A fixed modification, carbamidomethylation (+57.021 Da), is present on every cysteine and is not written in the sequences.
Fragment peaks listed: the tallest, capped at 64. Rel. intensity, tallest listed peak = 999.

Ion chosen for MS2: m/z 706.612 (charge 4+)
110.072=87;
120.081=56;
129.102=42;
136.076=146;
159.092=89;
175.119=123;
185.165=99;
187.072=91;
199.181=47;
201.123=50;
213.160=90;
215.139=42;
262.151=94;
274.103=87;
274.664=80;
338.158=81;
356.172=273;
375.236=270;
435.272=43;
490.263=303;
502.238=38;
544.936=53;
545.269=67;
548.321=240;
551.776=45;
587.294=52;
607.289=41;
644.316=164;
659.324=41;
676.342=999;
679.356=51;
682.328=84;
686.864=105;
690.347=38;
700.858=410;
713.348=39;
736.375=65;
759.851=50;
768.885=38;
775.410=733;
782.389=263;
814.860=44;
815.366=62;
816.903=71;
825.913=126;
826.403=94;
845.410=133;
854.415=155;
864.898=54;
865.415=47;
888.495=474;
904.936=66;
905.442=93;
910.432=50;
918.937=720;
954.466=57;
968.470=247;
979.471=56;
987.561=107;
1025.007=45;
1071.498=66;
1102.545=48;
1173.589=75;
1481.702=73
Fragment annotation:
immonium H 110.07
immonium F 120.08
immonium Y 136.08
immonium W 159.09
y1+ 175.12
int VL-CO 185.17
int GE 187.07
int LS 201.12
int VL 213.16
y2+ 262.15
int SGE 274.10
b3-H2O+ 338.16
b3+ 356.17
y3+ 375.24
y4+ 490.26
b9++ 502.24
b10++ 551.78
b11++ 587.29
b12-NH3++ 607.29
b13++ 644.32
y5+ 676.34
b6+ 682.33
b14++ 700.86
y6+ 775.41
b15++ 782.39
b16-H2O++ 816.90
b16++ 825.91
b17-H2O++ 845.41
b17++ 854.42
y7+ 888.50
b18-NH3++ 910.43
b18++ 918.94
b19++ 968.47
y8+ 987.56
b20++ 1025.01
b10+ 1102.55
b11+ 1173.59
Top hit: AFHPTQPSHVAGGLYSGEVLVWDLSR - very high
Modifications: none | Molecular formula: C129H191N35O37 | Share of listed intensity explained: 80% | Cleavages seen: 18 of 25 | From protein: Cytoplasmic dynein 2 intermediate chain 2 (DYNC2I2, Q96EX3) | Position in protein: 224-249 | Protein's organism: Homo sapiens | Residues the ladder does not order: A1-H3, P4-Q6, P7-H9

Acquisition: The sample comes from Homo sapiens. Peptides were fragmented with HCD.